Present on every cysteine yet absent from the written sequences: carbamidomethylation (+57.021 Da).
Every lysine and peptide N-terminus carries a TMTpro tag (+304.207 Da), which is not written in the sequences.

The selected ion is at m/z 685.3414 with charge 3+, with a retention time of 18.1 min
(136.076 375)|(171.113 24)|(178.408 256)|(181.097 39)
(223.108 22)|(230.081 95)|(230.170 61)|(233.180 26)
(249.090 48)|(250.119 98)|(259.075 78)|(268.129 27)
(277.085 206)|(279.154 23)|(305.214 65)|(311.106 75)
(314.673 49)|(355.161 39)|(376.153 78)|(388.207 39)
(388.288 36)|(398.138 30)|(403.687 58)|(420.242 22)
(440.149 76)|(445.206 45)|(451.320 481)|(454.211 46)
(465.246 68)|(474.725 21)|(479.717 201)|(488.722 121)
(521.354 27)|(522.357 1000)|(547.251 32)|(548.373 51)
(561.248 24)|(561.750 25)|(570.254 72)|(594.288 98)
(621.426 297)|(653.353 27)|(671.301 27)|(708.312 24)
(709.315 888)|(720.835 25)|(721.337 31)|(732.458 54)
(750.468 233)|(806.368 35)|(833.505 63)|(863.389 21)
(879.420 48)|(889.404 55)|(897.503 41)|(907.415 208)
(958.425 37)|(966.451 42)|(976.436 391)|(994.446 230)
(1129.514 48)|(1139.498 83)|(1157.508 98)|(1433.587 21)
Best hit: CEDPTSYM[+15.9949]EVAK - 0.99
Formula: C75[13C]14H142N16[15N]4O30S2
Monoisotopic mass: 2052.9993 Da
From protein: Proton-coupled zinc antiporter SLC30A1 (SLC30A1, Q9Y6M5)
Location: 390-401
Residues the ladder does not order: none
Peak annotations:
- 136.076: Imm-Y
- 171.113: int VA
- 249.090: int M[+15.9949]E-CO
- 259.075: int M[+15.9949]E-H2O
- 277.085: int M[+15.9949]E
- 305.214: intact tag
- 311.106: int YM[+15.9949]
- 376.153: int M[+15.9949]EV
- 398.138: int SYM[+15.9949]
- 440.149: int YM[+15.9949]E
- 451.320: y1
- 465.246: b1
- 522.357: y2
- 594.288: b2
- 621.426: y3
- 709.315: b3
- 732.458: y4-H2O
- 750.468: y4
- 806.368: b4
- 833.505: y5-CH4SO
- 879.420: a5
- 889.404: b5-H2O
- 897.503: y5
- 907.415: b5
- 966.451: a6
- 976.436: b6-H2O
- 994.446: b6
- 1129.514: a7
- 1139.498: b7-H2O
- 1157.508: b7
- 1433.587: b9

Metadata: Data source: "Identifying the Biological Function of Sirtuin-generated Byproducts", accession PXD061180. The origin of the sample is Homo sapiens. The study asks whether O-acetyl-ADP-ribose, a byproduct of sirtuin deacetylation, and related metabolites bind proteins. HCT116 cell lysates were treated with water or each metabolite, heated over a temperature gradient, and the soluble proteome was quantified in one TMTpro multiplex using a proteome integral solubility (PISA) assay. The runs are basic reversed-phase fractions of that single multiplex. Peptides were generated by digestion with trypsin. Fragment spectra were generated by HCD and measured on Orbitrap Fusion Lumos.